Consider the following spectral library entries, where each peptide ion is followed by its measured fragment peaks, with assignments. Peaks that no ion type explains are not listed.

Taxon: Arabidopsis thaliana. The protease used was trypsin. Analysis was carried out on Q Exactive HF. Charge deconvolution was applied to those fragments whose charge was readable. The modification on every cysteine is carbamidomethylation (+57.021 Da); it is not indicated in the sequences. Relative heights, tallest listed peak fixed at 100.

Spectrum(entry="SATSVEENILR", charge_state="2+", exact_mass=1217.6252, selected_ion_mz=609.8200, data=[(86.0970,14,"immonium L/I"),(131.0816,29,"a2"),(159.0764,40,"b2"),(161.0920,8,"internal TS-CO"),(171.0766,8,"internal TS-H2O"),(175.1188,18,"y1"),(189.0873,14,"internal TS"),(242.1133,9,"b3-H2O"),(260.1243,16,"b3"),(288.2040,10,"y2"),(329.1454,22,"b4-H2O"),(428.2130,10,"b5-H2O"),(436.7456,5,"y7^2"),(515.3307,15,"y4"),(644.3730,33,"y5"),(755.4072,7,"y6-H2O"),(773.4153,100,"y6"),(872.4825,47,"y7"),(942.4929,12,"y8-NH3"),(959.5159,61,"y8"),(1042.5535,10,"y9-H2O"),(1060.5625,28,"y9")])
P(correct): 99%

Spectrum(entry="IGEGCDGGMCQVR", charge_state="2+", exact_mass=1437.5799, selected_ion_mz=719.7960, data=[(102.0555,12,"immonium E"),(133.0431,7,"immonium C(cam)"),(159.0765,7,"internal GE-CO"),(171.1126,42,"b2"),(175.1189,42,"y1"),(187.0713,21,"internal GE"),(189.0692,16,"internal GM"),(218.0582,9,"internal GC"),(244.0919,18,"internal GEG"),(274.1872,17,"y2"),(300.1554,17,"b3"),(333.0855,9,"internal GCD"),(357.1770,7,"b4"),(402.2455,14,"y3"),(404.1232,9,"internal GEGC"),(562.2778,33,"y4"),(634.7420,7,"y11^2"),(693.3165,20,"y5"),(750.3391,33,"y6"),(807.3589,100,"y7"),(922.3870,85,"y8"),(1082.4171,45,"y9"),(1139.4358,95,"y10"),(1268.4902,10,"y11"),(1307.4893,16,"y12-H2O"),(1325.4995,72,"y12")])
P(correct): 99%